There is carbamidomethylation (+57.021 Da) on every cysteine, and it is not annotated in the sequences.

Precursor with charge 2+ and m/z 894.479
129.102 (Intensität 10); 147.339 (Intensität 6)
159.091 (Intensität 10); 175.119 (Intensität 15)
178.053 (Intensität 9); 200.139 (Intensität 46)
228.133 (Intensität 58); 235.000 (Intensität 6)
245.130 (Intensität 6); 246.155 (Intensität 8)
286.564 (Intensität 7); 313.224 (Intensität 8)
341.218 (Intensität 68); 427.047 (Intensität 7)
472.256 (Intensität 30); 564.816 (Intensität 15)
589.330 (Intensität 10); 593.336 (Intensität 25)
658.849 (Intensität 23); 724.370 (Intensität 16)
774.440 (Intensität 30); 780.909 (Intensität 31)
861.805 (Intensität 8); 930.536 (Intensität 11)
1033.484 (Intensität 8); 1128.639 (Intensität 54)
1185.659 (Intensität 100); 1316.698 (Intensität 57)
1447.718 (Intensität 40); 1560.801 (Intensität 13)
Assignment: NILMMGPTGVGKTEIAR
Conf.: 0.99
Molecular formula: C76H134N22O23S2 | Monoisotopic mass: 1786.9434 Da | Matched intensity: 90% | Bond coverage: 10 of 16 | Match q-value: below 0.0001 | Protein: ATP-dependent protease ATPase subunit HslU (hslU, A0ABM5LW89) | Organism: Bacillus atrophaeus | Observed mass: 1786.943 Da | Order not shown by the fragments: N1-I2, P7-T8, G9-V10, G11-K12, T13-I15
Annotation: y1 (175.119) | y2 (246.155) | y5 (589.330) | y7 (774.440) | y9 (930.536) | y11 (1128.639) | y11++ (564.816) | y12 (1185.659) | y12++ (593.336) | y13 (1316.698) | y13++ (658.849) | y14 (1447.718) | y14++ (724.370) | y15 (1560.801) | y15++ (780.909) | b2 (228.133) | b3 (341.218) | b4 (472.256) | a2 (200.139) | a3 (313.224) | int(LM) (245.130)

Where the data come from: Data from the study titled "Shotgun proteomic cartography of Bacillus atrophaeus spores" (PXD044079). The material is from Bacillus atrophaeus ATCC 9372. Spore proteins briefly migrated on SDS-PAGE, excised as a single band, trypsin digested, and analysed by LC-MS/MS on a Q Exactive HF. Conditions of this sample: strain: ATCC 9372; material: spores; extract: SDS-PAGE single band, trypsin digest. The proteins were cleaved with trypsin. The experiment used Q Exactive HF as its mass spectrometer.